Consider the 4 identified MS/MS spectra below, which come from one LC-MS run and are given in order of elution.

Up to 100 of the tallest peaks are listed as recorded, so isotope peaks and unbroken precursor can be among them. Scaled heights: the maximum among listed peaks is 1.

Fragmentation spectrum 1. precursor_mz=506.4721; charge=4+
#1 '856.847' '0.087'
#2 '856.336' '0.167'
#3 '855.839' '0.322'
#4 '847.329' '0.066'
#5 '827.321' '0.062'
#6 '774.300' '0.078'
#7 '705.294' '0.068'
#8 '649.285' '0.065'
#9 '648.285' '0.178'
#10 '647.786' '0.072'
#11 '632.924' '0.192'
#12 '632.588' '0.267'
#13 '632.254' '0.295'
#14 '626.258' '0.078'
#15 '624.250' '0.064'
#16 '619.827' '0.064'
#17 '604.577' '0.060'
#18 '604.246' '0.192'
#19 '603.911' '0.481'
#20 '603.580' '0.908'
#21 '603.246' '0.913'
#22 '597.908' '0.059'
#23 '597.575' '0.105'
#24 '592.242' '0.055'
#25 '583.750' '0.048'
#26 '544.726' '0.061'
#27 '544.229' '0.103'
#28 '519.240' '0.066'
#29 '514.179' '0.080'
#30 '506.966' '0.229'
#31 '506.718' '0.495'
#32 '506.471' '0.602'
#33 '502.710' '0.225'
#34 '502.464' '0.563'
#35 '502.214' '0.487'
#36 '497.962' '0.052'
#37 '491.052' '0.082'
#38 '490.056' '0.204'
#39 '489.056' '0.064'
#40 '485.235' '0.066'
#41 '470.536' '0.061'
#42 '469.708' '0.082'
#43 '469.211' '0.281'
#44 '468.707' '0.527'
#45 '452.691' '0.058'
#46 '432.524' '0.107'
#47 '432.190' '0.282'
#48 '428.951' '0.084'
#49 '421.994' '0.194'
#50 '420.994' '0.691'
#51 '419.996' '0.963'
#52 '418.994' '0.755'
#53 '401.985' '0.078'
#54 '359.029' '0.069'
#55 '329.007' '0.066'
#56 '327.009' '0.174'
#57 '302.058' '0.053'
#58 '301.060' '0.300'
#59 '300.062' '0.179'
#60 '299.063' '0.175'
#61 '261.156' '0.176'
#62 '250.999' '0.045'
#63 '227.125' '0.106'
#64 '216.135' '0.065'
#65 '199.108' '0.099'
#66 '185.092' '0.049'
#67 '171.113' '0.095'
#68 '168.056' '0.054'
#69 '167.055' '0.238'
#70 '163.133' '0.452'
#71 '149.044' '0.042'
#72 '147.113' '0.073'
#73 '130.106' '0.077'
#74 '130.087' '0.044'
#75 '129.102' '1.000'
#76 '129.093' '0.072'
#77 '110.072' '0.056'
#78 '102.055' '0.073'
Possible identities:
  KSPGDEDDKDC[+57.0215]KEEENK (prob. 0.99)
Backbone bonds with an ion: 13 of 16 | Residues whose order the peaks leave open: D8-D10
What each peak is: E immonium 102.06, y1-H2O 129.10, y1-NH3 130.09, y1-H2O isotope 130.11, y1 147.11, b2-NH3 199.11, b2 216.14, y2 261.16, y10^3+ 432.19, y10^3+ isotope 432.52, y7^2+ 468.71, y7^2+ isotope 469.21, y11^3+ 470.54, b5 485.24, b13^3+ 502.21, precursor^4+ 506.47, precursor^4+ isotope 506.72, precursor^4+ 2nd isotope 506.97, PGDED internal 514.18, y4 519.24, b10^2+ 544.23, b10^2+ isotope 544.73, y15^3+ 603.25, y15^3+ isotope 603.58, y15^3+ 2nd isotope 603.91, y15^3+ 3rd isotope 604.25, b11^2+ 624.25, b16^3+ 626.26, y16^3+ 632.25, y16^3+ isotope 632.59, y16^3+ 2nd isotope 632.92, y10^2+ 647.79, y5 648.29, y5 isotope 649.29, y11^2+ 705.29, y13^2+ 827.32, y14-NH3^2+ 847.33, y14^2+ 855.84, y14^2+ isotope 856.34

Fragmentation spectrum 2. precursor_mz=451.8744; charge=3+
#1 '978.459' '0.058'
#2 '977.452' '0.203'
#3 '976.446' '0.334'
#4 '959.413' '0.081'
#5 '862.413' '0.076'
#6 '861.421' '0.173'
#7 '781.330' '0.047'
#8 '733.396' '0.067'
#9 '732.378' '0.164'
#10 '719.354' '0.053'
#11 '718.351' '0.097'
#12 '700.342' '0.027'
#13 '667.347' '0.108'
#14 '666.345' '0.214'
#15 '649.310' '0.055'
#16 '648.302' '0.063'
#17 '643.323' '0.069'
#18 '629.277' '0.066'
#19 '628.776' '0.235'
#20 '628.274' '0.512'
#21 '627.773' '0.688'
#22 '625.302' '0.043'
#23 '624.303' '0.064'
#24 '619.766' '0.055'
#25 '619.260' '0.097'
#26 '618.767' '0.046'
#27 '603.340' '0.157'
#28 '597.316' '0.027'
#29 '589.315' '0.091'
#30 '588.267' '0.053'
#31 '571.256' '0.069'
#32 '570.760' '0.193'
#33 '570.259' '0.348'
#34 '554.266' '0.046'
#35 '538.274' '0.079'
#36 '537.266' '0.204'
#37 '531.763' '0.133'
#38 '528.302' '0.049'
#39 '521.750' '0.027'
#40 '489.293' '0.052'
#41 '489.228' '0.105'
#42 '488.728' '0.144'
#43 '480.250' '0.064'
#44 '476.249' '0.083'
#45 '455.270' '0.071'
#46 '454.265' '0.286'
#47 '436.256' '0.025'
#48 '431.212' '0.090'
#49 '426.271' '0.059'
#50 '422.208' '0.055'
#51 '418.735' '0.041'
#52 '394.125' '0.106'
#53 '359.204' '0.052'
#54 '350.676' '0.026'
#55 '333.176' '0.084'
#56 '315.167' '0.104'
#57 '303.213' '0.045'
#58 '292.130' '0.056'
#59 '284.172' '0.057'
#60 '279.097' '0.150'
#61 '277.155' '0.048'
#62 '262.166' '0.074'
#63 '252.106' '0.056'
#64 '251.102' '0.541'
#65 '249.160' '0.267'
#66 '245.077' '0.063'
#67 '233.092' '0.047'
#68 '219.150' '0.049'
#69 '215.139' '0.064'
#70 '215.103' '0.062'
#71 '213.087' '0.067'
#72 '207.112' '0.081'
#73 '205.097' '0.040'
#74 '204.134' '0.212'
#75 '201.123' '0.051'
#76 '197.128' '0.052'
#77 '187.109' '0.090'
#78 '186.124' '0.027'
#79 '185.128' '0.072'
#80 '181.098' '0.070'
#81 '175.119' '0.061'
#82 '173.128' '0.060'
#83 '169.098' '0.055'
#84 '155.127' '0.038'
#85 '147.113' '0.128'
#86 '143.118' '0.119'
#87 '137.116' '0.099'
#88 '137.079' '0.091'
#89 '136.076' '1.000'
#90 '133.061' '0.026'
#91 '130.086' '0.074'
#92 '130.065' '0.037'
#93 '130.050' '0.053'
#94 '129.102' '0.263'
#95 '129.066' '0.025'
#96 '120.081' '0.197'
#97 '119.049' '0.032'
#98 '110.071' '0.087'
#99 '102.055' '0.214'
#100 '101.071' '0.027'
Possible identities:
  VN[+0.9840]YDEENWRK (prob. 0.99)
Backbone bonds with an ion: 9 of 9 | Residues whose order the peaks leave open: none
What each peak is: E immonium 102.06, y1-H2O 129.10, y1-NH3 130.09, Y immonium 136.08, Y immonium isotope 137.08, y1 147.11, a2 187.11, b2 215.10, y2 303.21, N[+0.9840]YD internal 394.13, y6-H2O^2+ 422.21, y6^2+ 431.21, y7^2+ 488.73, y7^2+ isotope 489.23, y3 489.29, y8^2+ 570.26, y8^2+ isotope 570.76, y8^2+ 2nd isotope 571.26, y4 603.34, y9-H2O^2+ 618.77, y9-NH3^2+ 619.26, y9-NH3^2+ isotope 619.77, y9^2+ 627.77, y9^2+ isotope 628.27, y9^2+ 2nd isotope 628.78, y9^2+ 3rd isotope 629.28, y5 732.38, y6 861.42, y7-NH3 959.41, y7 976.45, y7 isotope 977.45, y7 2nd isotope 978.46

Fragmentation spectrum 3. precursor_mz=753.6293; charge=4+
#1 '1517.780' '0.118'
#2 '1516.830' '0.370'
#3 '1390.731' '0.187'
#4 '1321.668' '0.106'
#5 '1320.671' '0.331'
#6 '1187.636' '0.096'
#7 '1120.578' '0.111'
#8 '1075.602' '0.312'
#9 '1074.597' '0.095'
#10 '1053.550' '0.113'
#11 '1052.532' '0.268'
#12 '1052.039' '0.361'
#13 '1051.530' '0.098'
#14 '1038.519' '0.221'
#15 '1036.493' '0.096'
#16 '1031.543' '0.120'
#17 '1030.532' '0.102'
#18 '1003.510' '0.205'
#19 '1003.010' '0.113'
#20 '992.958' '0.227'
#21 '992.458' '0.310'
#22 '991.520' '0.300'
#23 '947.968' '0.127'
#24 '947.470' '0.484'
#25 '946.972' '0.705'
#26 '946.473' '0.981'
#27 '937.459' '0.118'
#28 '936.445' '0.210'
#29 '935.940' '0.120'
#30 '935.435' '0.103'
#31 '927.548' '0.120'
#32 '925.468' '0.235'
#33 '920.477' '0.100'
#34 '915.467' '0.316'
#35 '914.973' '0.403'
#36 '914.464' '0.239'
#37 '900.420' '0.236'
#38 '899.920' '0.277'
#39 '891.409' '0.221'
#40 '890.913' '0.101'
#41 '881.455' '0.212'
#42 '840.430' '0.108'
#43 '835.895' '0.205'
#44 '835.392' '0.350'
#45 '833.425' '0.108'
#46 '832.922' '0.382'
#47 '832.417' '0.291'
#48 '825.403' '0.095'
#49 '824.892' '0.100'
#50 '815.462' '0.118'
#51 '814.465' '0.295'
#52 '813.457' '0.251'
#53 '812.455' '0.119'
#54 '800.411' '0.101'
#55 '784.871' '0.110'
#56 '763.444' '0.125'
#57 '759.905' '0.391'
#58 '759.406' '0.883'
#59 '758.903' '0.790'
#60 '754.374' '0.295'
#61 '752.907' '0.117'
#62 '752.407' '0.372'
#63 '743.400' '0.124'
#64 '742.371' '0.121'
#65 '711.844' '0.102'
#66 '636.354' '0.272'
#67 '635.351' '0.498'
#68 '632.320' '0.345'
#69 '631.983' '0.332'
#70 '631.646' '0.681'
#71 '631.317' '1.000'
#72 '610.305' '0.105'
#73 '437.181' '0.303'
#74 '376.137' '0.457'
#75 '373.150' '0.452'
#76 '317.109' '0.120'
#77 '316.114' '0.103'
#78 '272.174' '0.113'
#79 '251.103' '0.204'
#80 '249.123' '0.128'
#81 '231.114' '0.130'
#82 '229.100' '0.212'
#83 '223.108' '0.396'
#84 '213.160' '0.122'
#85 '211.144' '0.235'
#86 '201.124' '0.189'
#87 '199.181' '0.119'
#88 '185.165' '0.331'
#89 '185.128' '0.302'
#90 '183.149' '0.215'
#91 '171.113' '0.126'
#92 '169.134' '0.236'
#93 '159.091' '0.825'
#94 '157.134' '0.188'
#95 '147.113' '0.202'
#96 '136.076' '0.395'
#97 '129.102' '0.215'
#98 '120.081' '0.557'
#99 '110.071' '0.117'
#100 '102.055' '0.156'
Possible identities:
  SYWLSTTAPLPMM[+15.9949]PVAEDEIKPYISR (prob. 0.85)
  SYWLSTTAPLPM[+15.9949]MPVAEDEIKPYISR (prob. 0.05)
The site of the modification is ambiguous.
Backbone bonds with an ion: 10 of 25 | Residues whose order the peaks leave open: S1-Y2, L4-A8, P11-M12, P14-V15, A16-I20, P22-R26
What each peak is (first sequence): E immonium 102.06, Y immonium 136.08, W immonium 159.09, a2 223.11, b2 251.10, AED internal 316.11, PMM[+15.9949] internal 376.14, b3 437.18, y16^3+ 631.32, y16^3+ isotope 631.65, y16^3+ 2nd isotope 631.98, y16^3+ 3rd isotope 632.32, y5 635.35, y5 isotope 636.35, y13^2+ 758.90, y13^2+ isotope 759.41, y13^2+ 2nd isotope 759.91, y6 763.44, y14^2+ 832.42, y14^2+ isotope 832.92, y14^2+ 2nd isotope 833.43, y16-CH4SO^2+ 914.46, y16-CH4SO^2+ isotope 914.97, y16-CH4SO^2+ 2nd isotope 915.47, y16^2+ 946.47, y16^2+ isotope 946.97, y16^2+ 2nd isotope 947.47, y16^2+ 3rd isotope 947.97, y17^2+ 1003.01, y17^2+ isotope 1003.51, y18^2+ 1051.53, b10 1120.58, y11 1320.67, y11 isotope 1321.67

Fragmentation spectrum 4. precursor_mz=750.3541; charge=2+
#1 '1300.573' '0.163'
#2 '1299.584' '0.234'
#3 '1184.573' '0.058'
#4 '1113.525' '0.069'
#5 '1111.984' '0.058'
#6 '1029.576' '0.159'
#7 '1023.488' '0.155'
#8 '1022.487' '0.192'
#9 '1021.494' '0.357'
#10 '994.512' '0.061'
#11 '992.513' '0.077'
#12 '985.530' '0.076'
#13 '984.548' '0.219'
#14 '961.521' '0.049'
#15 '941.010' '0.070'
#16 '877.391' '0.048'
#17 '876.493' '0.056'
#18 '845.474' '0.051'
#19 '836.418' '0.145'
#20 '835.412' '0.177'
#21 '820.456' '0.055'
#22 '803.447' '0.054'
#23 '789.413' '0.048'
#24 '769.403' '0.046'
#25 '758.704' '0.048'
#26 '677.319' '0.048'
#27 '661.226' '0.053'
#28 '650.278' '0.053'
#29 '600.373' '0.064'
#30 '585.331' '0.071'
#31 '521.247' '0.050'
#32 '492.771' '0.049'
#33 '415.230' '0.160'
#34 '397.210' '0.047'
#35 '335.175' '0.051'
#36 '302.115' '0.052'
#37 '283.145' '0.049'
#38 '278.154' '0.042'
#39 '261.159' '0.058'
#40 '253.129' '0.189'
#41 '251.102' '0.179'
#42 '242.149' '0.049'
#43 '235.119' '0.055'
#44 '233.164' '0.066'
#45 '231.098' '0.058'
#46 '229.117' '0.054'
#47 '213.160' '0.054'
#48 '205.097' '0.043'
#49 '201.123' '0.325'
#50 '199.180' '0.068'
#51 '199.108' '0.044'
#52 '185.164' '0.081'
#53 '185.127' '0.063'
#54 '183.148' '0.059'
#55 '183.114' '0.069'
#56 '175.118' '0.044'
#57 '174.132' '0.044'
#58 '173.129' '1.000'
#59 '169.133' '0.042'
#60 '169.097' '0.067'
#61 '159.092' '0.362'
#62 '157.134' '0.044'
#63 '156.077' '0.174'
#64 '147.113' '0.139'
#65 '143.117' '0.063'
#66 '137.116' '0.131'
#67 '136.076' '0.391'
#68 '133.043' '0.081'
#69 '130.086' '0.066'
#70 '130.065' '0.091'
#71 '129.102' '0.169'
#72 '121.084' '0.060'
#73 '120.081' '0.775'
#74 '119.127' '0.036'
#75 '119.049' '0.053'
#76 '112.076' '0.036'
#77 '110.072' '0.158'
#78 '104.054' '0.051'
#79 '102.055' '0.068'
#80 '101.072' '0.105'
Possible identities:
  SLN[+0.9840]YWC[+57.0215]NLLGMK (prob. 0.99)
Backbone bonds with an ion: 6 of 11 | Residues whose order the peaks leave open: S1-L2, N3-Y4, C6-L9
What each peak is: M immonium 104.05, y1-H2O 129.10, y1-NH3 130.09, C(cam) immonium 133.04, Y immonium 136.08, y1 147.11, W immonium 159.09, a2 173.13, a2 isotope 174.13, b2-H2O 183.11, b2 201.12, y2 278.15, y3 335.18, y7 835.41, y7 isotope 836.42, y8 1021.49, y10 1299.58

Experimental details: The sample was sourced from Homo sapiens. Protease: trypsin. Note that fragmentation was by HCD.